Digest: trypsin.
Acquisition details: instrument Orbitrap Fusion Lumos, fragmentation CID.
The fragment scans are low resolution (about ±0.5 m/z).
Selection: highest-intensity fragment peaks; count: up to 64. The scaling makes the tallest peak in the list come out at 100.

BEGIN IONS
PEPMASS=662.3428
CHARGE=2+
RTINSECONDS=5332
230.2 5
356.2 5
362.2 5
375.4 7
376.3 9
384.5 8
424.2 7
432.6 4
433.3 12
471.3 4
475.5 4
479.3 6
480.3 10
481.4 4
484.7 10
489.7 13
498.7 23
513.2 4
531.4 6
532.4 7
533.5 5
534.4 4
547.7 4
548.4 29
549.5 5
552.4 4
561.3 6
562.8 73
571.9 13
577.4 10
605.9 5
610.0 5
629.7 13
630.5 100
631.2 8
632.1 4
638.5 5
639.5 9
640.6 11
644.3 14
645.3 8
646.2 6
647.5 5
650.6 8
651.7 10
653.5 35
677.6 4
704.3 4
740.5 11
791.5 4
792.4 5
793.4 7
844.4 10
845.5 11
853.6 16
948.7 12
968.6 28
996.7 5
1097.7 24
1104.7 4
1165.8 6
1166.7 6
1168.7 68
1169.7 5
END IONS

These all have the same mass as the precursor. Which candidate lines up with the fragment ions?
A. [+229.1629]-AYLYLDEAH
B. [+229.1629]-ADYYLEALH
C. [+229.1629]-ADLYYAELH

A ([+229.1629]-AYLYLDEAH). The b and y ion matches total 8 for A, 1 for B and 2 for C.

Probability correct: 95%
Other candidates: [+229.1629]-AYLYIDEAH, probability 5%
Interpreted peaks under the best match:
* 356.2 = y3
* 471.3 = y4
* 577.4 = b3
* 653.5 = prec-18^2
* 740.5 = b4
* 853.6 = b5
* 968.6 = b6
* 1097.7 = b7
* 1168.7 = b8
* 1169.7 = b8+i